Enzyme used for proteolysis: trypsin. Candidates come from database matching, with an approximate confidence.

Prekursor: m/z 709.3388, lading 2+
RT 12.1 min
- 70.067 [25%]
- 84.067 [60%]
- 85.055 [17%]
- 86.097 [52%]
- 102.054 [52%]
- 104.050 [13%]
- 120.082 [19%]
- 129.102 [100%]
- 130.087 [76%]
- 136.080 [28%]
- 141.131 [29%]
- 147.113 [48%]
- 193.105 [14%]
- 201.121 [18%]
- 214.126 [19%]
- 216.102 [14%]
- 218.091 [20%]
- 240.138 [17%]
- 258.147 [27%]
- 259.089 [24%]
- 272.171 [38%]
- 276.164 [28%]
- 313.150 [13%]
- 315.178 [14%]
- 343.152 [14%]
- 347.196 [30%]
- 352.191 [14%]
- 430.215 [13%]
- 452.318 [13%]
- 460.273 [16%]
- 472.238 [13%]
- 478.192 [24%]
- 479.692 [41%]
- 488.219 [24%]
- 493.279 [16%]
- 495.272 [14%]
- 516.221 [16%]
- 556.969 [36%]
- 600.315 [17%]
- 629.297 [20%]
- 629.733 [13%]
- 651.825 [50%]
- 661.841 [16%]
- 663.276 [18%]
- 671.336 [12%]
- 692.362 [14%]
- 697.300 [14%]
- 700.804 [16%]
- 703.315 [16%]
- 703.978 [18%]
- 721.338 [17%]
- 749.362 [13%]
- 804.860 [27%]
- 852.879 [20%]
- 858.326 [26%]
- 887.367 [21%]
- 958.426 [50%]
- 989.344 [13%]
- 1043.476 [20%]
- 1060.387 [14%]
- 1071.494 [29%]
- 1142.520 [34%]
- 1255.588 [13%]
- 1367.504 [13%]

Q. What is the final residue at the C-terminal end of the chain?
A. The residue is lysine (K).

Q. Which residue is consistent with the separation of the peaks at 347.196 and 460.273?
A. Subtraction gives 113.077, which matches the residue mass of leucine or isoleucine (L/I) (113.084).

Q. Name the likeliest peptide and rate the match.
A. DREDLEEALAEK
Posterior probability: 0.99
Next best: none in contention

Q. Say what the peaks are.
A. 86.10 imm. L/I; 102.05 imm. E; 129.10 y1-H2O; 130.09 y1-NH3; 147.11 y1; 258.15 y2-H2O; 276.16 y2; 347.20 y3; 460.27 y4; 479.69 b8^2; 516.22 b4; 629.30 b5; 651.83 y11^2; 700.80 prec-NH3^2; 887.37 b7; 958.43 b8; 1071.49 b9; 1142.52 b10

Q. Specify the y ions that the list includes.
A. y1, y2, y3, y4 and y11.

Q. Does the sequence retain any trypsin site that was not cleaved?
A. Uncut after R2; total 1.

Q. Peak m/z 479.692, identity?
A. It is b8^2 at m/z 479.692: the first 8 residues (DREDLEEA), charge 2+.

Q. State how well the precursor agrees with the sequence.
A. The m/z calculates to 709.3439, so the error is -7.2 ppm.